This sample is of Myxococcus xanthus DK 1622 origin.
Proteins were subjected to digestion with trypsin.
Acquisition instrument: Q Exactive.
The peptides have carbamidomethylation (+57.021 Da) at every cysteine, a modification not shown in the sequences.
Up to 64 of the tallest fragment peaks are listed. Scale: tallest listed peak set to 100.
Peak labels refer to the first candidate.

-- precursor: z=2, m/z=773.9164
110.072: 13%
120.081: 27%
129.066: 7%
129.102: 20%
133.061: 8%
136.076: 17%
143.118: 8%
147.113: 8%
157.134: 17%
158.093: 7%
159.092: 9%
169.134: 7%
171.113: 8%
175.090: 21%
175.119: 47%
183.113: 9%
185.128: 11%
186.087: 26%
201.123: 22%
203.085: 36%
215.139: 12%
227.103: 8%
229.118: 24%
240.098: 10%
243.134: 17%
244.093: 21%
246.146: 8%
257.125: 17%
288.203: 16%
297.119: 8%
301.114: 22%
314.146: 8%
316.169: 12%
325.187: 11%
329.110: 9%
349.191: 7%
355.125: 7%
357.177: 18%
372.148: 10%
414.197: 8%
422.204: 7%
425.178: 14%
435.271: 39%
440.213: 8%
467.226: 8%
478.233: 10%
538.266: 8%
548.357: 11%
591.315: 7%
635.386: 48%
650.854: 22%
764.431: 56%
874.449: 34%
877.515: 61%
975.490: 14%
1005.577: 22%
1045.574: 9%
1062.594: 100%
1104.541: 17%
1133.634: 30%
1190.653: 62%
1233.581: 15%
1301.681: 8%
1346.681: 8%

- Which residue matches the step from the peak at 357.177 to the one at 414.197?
  The spacing comes out at 57.020. That corresponds to glycine (G), residue mass 57.021.

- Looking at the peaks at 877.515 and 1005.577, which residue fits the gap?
  Difference 128.062, in line with glutamine (Q) (residue mass 128.059).

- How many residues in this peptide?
  A total of 14 residues.

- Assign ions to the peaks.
  y1 +R at 175.119 | y2 +L at 288.203 | y3 +F at 435.271 | y4 +I at 548.357 | y5 +S at 635.386 | y6 +E at 764.431 | y7 +L at 877.515 | y8 +Q at 1005.577 | y9 +G at 1062.594 | y10 +A at 1133.634 | y11 +G at 1190.653 | b2 +LD at 229.118 | b3 +Q at 357.177 | b4 +G at 414.197 | y1-NH3 at 158.093 | y9-NH3 at 1045.574 | y12-NH3 at 1301.681 | y12-H2O(2+) at 650.854 | b5-H2O at 467.226 | a2 at 201.123 | GA internal at 129.066 | QG internal at 186.087 | LE-CO internal at 215.139 | LE internal at 243.134 | DQ internal at 244.093 | QGA internal at 257.125 | DQG internal at 301.114 | QGAG internal at 314.146 | Imm-F at 120.081

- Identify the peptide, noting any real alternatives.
  - LDQGAGQLESIFLR (almost certain)
Likely also present: MALEETPWLEMAK (2+), giving y1 at 147.113 | b2 at 203.085 | b3 at 316.169 | y3 at 349.191 | y4 at 478.233 | y5 at 591.315 | y7 at 874.449 | y9 at 1104.541 | y10 at 1233.581